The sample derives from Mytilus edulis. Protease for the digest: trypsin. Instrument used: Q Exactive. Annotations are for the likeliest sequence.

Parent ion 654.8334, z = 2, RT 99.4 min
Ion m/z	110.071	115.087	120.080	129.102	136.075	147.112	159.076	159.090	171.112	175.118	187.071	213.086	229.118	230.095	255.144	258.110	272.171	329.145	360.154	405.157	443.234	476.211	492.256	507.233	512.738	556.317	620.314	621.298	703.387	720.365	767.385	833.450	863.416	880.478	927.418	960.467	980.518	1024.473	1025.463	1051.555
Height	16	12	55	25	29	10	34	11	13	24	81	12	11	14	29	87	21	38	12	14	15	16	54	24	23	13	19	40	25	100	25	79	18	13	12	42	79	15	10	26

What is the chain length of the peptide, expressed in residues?
12 residues in total.

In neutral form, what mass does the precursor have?
It comes to 1307.652 Da, via (m/z − 1.00728) × 2.

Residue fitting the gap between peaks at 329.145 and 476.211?
The interval measures 147.066 and matches phenylalanine (F), residue mass 147.068.

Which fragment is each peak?
y1 +R: 175.12
y2 +P: 272.17
y4 +GY: 492.26
y5 +E: 621.30
y6 +V: 720.37
y7 +I: 833.45
y8 +F: 980.52
y9 +A: 1051.56
b2 +DA: 187.07
b3 +A: 258.11
b4 +A: 329.15
b5 +F: 476.21
y2-NH3: 255.14
a2: 159.08
int VE: 229.12
imm. F: 120.08
imm. Y: 136.08

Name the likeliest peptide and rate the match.
DAAAFIVEGYPR - 0.99

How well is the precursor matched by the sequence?
The m/z calculates to 654.8328, so the error is +1.0 ppm.

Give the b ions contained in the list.
b2, b3, b4 and b5.

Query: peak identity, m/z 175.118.
The peak at m/z 175.118 comes from y1, that is, the last residue (R), charge 1+.

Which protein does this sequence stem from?
Adk (MEDL_29459, A0A8S3S612), residues 503 to 514.